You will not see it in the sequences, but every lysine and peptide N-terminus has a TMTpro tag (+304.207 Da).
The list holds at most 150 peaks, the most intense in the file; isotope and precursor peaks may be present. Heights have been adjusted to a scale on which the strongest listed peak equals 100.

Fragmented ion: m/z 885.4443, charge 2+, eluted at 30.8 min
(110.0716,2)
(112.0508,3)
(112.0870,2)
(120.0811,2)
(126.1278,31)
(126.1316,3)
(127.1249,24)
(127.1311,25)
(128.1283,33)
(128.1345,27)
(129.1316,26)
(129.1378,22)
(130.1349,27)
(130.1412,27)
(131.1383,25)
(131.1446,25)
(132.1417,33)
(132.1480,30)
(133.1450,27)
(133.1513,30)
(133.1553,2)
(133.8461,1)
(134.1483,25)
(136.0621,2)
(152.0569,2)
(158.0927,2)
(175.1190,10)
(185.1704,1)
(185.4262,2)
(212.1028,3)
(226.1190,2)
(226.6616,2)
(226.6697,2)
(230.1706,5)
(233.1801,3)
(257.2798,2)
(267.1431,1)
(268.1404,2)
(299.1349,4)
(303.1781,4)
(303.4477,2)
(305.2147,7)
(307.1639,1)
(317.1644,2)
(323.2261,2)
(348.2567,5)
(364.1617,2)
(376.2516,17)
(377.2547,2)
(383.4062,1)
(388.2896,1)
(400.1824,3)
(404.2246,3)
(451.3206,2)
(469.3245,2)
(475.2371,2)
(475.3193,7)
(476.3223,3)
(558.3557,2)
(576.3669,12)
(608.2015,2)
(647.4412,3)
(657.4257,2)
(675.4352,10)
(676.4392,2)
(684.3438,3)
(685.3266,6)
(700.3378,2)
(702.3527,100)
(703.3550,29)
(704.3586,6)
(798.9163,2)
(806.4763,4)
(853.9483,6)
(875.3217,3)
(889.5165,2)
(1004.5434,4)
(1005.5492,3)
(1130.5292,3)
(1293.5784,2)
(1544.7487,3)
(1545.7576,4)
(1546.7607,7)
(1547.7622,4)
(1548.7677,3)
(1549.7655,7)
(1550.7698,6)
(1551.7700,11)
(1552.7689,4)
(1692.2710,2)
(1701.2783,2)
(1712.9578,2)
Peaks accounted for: y1 at 175.1190; y2 at 303.1781; y3 at 404.2246; y6 at 702.3527; b1 at 376.2516; b2 at 475.3193; b3 at 576.3669; b4 at 675.4352; b5 at 806.4763; y1-NH3 at 158.0927; y6-H2O at 684.3438; y6-NH3 at 685.3266; y10-CH4SO at 1130.5292; b3-H2O at 558.3557; b4-H2O at 657.4257; b6-CH4SO at 889.5165; b7-CH4SO at 1004.5434; a1 at 348.2567; a4 at 647.4412; internal PN at 212.1028; internal PNS at 299.1349; internal PNST at 400.1824; imm R-NH3 at 112.0870; cleaved tag at 305.2147; reporter at 126.1278; reporter at 126.1316; reporter at 127.1249; reporter at 127.1311; reporter at 128.1283; reporter at 128.1345; reporter at 129.1316; reporter at 129.1378; reporter at 130.1349; reporter at 130.1412; reporter at 131.1383; reporter at 131.1446; reporter at 132.1417; reporter at 132.1480; reporter at 133.1450; reporter at 133.1513; reporter at 133.1553; reporter at 134.1483; b1 M+1 at 377.2547; b2 M+1 at 476.3223; b4 M+1 at 676.4392; y6 M+1 at 703.3550; y6 M+2 at 704.3586; b7-CH4SO M+1 at 1005.5492
Ranking:
1. AVTVMM(+15.99)DPNSTQR (probable)
2. AVTVM(+15.99)MDPNSTQR (outside chance)
Calculated mass: 1768.8772 Da; Precursor mass error: -1.8 ppm; Backbone bonds with an ion: 9 of 12; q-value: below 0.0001

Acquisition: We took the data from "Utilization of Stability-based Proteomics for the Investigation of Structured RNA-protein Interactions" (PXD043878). The sample analysed here came from Homo sapiens. Sample conditions: strain: LNCaP; material: nuclear lysate. Peptides were produced with trypsin as the protease. The measurements used Orbitrap Exploris 480 as the mass spectrometer and HCD for fragmentation.